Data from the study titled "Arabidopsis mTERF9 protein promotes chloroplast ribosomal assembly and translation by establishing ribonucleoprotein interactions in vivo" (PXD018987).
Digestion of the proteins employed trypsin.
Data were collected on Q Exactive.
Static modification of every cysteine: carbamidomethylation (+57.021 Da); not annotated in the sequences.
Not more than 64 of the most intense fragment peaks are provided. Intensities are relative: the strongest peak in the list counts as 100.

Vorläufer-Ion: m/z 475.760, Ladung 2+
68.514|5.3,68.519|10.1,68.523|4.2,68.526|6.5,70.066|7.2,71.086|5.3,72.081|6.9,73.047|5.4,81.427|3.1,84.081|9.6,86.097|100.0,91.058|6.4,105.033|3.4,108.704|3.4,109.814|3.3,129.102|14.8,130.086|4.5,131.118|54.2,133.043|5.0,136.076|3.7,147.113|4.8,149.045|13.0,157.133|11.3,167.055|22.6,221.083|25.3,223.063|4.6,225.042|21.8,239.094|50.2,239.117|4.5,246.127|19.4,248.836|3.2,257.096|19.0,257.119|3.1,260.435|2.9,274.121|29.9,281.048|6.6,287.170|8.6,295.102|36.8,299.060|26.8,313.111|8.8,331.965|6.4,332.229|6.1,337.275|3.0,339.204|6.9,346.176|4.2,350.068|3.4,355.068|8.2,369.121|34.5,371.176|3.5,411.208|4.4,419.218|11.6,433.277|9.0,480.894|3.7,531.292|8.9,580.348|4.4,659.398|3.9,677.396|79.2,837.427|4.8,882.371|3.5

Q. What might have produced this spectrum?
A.
#1 ICPFTGKK (high, 99%)

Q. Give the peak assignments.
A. 70.066 is Imm-P | 84.081 is Imm-K-NH3 | 86.097 is Imm-L/I | 129.102 is y1-H2O | 130.086 is y1-NH3 | 133.043 is Imm-C(cam) | 147.113 is y1 | 246.127 is a2 | 274.121 is b2 | 287.170 is int. TGK | 332.229 is y3 | 339.204 is y6^2 | 346.176 is int. PFT | 371.176 is b3 | 419.218 is y7^2 | 433.277 is y4 | 531.292 is int. PFTGK | 580.348 is y5 | 659.398 is y6-H2O | 677.396 is y6 | 837.427 is y7

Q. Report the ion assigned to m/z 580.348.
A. The ion observed at m/z 580.348 is y5. It represents the last 5 residues (FTGKK), charge 1+.

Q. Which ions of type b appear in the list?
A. b2 and b3.

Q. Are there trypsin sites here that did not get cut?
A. The sequence shows 1: after K7.